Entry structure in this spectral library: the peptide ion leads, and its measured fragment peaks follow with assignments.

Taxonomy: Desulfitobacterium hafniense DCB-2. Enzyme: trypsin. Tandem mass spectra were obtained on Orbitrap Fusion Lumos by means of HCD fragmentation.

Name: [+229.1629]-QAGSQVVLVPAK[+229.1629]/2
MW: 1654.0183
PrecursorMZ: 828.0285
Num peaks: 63
100.454 3
106.240 4
109.240 4
109.927 3
125.023 3
125.391 3
134.130 4
151.359 3
151.535 4
161.889 4
173.151 12
176.168 4
178.250 29
178.257 10
186.155 8
188.168 6
219.863 4
226.551 4
230.172 57 intact tag
230.179 28
233.080 4
250.790 5
256.260 5
287.940 5
324.400 5
328.863 4
330.238 20 a1
358.235 39 b1
365.177 5
372.191 8 GSQV internal
375.120 5
376.283 31 y1
386.243 10
390.250 8
401.279 5 a2
426.223 5
429.273 18 b2
435.754 6
443.229 7
447.318 13 y2
460.881 5
486.294 14 b3
544.373 100 y3
545.331 8 a4
573.328 20 b4
590.354 7
639.940 5
643.443 13 y4
673.391 18 a5
701.387 58 b5
756.527 15 y5
772.462 13 a6
800.456 52 b6
871.529 7 a7
872.534 10
882.495 6 b7-NH3
899.526 59 b7
985.619 7
1012.612 31 b8
1013.614 39 b8 iso1
1084.691 6
1111.678 15 b9
1112.683 20 b9 iso1
Confidence in the match: 99%

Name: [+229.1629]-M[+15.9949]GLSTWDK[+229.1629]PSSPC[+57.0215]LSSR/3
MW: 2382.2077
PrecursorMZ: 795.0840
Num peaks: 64
133.044 4 immonium C(cam)
158.094 6 y1-NH3
159.093 11 immonium W
173.151 4
175.120 19 y1
176.161 4
178.253 18
186.155 6
188.161 12
203.185 5
229.169 5
230.098 4
230.172 100 intact tag
230.179 8
245.126 4 y2-NH3
254.116 5
258.093 15
262.153 6 y2
285.215 8
313.210 6
313.246 4
332.159 4 y3-NH3
345.126 5 SPC[+57.0215] internal
349.187 5 y3
370.233 9 b2-CH4SO
371.178 6 PC[+57.0215]L internal
429.306 4
455.322 16
458.211 5 SPC[+57.0215]L internal
462.272 6 y4
471.281 6
483.318 11 b3-CH4SO
535.280 11
542.356 5 K[+229.1629]PS internal
556.372 4
570.350 13 b4-CH4SO
584.366 16
643.404 5
648.364 9
653.388 6
659.372 4
665.388 9
671.398 8 b5-CH4SO
674.372 40 y10^2+
702.331 6 y6-NH3
703.440 4
719.357 21 y6
731.435 8
773.751 8 parent-CH4SO^3+
800.948 5
806.390 8 y7
857.481 4 b6-CH4SO
875.951 5
893.423 11 y8
960.465 4
972.507 32 b7-CH4SO
989.534 5
990.475 44 y9
1004.021 5 y16^2+
1081.560 9
1189.609 10
1190.608 19
1193.618 9
1347.739 5 y10
Confidence in the match: 98%

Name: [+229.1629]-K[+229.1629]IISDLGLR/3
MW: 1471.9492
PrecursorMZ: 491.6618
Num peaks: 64
112.088 3 immonium R-NH3
115.088 3
116.072 5
143.120 6 LG-CO internal
156.115 4
158.095 18 y1-NH3
171.115 3 LG internal
173.152 2
175.121 55 y1
186.155 2
188.162 3
199.183 2
230.173 30 intact tag
247.200 4
271.180 9 y2-NH3
280.224 26
288.207 2 y2
294.222 24 b1^2+
316.155 2 ISD internal
328.203 9 y3-NH3
336.767 26
345.230 5 y3
350.273 3
350.765 21 b2^2+
373.177 2 SDLG internal
393.310 10
407.308 13 b3^2+
429.311 4
432.318 4
433.316 4
441.288 6 y4-NH3
450.825 7 b4^2+
458.315 88 y4
472.346 9
485.661 2 parent-H2O^3+
485.995 4 parent-H2O^3+ iso1
499.334 2 b5-H2O^2+
507.838 3
508.339 100 b5^2+
542.397 2
543.395 2
550.885 2
564.882 9 b6^2+
573.344 3 y5
587.437 3 b1
593.393 30 b7^2+
622.410 4
622.911 5
649.921 2
650.434 2
657.930 17
658.430 38
659.933 29
660.377 12 y6
773.462 9 y7
857.544 5
858.543 7
860.550 5
861.550 6
886.547 8 y8
1156.720 5
1157.723 6
1162.741 5
1164.734 5
Confidence in the match: 99%

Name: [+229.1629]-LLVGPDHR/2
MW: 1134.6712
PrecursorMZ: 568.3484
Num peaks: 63
110.072 15 immonium H
112.088 2 immonium R-NH3
116.072 2
140.083 1
155.094 2
156.078 3
157.110 3 y1-H2O
158.094 4 y1-NH3
173.151 1
175.121 35 y1
176.161 2
180.090 1
186.155 1
188.161 2
230.172 28 intact tag
234.137 1
235.121 1
252.148 5
270.111 2 GPD internal
277.143 5
278.128 3
294.170 10 y2-H2O
295.154 8 y2-NH3
312.181 100 y2
315.263 14 a1
342.274 2
343.258 29 b1
350.149 1 PDH internal
379.176 2
407.171 2 GPDH internal
410.182 1 y3-NH3
428.348 5 a2
456.343 34 b2
467.294 1
481.291 1 b7^2+
490.297 1
507.236 1 y4-NH3
521.252 2
524.262 1 y4
527.417 4 a3
529.327 1
538.332 2
546.247 1
555.412 20 b3
559.343 3 parent-H2O^2+
559.836 3 parent-NH3^2+
564.258 3 y5-NH3
581.284 4 y5
612.434 10 b4
663.327 1 y6-NH3
680.354 4 y6
726.515 1
752.530 4
776.411 1 y7-NH3
793.438 7 y7
824.515 36 b6
906.523 4
933.580 2 a7
960.538 2
961.575 1 b7
963.548 2
977.560 8
978.560 11
Confidence in the match: 99%